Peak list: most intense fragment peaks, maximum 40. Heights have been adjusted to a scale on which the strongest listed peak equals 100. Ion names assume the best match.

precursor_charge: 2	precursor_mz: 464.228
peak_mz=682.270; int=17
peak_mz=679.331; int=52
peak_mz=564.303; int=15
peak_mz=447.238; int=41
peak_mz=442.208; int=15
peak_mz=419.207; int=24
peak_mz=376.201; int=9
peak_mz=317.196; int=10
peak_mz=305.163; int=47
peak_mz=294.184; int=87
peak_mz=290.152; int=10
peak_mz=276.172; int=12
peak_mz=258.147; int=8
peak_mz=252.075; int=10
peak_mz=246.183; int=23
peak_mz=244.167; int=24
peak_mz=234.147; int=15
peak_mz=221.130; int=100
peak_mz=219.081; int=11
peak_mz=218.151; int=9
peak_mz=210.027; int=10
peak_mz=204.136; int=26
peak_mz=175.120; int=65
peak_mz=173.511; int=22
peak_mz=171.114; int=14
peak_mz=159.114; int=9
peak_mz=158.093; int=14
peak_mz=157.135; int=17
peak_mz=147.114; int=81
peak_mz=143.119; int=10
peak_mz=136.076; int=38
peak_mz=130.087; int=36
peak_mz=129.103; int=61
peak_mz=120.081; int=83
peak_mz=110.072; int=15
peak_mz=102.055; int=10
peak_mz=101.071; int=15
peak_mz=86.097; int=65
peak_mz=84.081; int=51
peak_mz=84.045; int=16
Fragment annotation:
y1 +K	147.114
y2 +S	234.147
y5 +TTQ	564.303
y6 +D	679.331
y1-H2O	129.103
y1-NH3	130.087
a2	221.130
imm. Q-NH3	84.045
imm. K-NH3	84.081
imm. Q	101.071
imm. F	120.081
Likeliest peptide: TFDTTQSK, very strong
Molecular formula: C39H62N10O16
Calculated monoisotopic mass: 926.4345 Da
Matched intensity: 44%
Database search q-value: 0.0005
Precursor neutral mass: 926.441 Da

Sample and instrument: The analysed material came from Saccharomyces cerevisiae. Recorded for this sample: method: nano C18 LC, Orbitrap Fusion DDA, label-free. Protease: trypsin. Fragment ions were generated by HCD.